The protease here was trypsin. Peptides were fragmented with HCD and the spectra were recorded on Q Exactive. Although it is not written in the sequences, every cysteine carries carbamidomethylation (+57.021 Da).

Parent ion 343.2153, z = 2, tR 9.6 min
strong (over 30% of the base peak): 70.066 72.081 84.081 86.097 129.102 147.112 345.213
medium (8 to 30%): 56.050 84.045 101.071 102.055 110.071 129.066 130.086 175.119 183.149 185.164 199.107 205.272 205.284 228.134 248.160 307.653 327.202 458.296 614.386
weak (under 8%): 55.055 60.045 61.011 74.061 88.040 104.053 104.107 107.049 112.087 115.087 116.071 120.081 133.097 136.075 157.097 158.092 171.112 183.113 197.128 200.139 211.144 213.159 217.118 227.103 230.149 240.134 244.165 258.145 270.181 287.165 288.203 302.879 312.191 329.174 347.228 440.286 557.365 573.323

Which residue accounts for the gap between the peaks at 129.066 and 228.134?
For a gap of 99.068, the match is valine (V), with residue mass 99.068.

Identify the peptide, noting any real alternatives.
AGVLPTK
Match confidence: very strong

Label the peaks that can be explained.
- 70.066: imm. P
- 72.081: imm. V
- 74.061: imm. T
- 84.081: imm. K-NH3
- 86.097: imm. L/I
- 101.071: a(2)
- 129.066: b(2)
- 129.102: y(1)-H2O
- 130.086: y(1)-NH3
- 147.112: y(1)
- 157.097: int. GV
- 171.112: int. PT-CO
- 183.149: int. LP-CO
- 185.164: int. VL-CO
- 199.107: int. PT
- 200.139: a(3)
- 211.144: int. LP
- 213.159: int. VL
- 228.134: b(3)
- 230.149: y(2)-H2O
- 248.160: y(2)
- 270.181: y(5)-H2O²⁺
- 312.191: int. LPT
- 327.202: y(3)-H2O
- 345.213: y(3)
- 440.286: y(4)-H2O
- 458.296: y(4)
- 557.365: y(5)
- 614.386: y(6)

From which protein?
Prostaglandin reductase-3 (Ptgr3, Q8BGC4), residues 286 to 292.

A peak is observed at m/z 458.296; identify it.
Ion y(4) is the peak at m/z 458.296: the last 4 residues (LPTK), charge 1+.

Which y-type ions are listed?
y1, y2, y3, y4, y5 and y6.

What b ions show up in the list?
b2 and b3.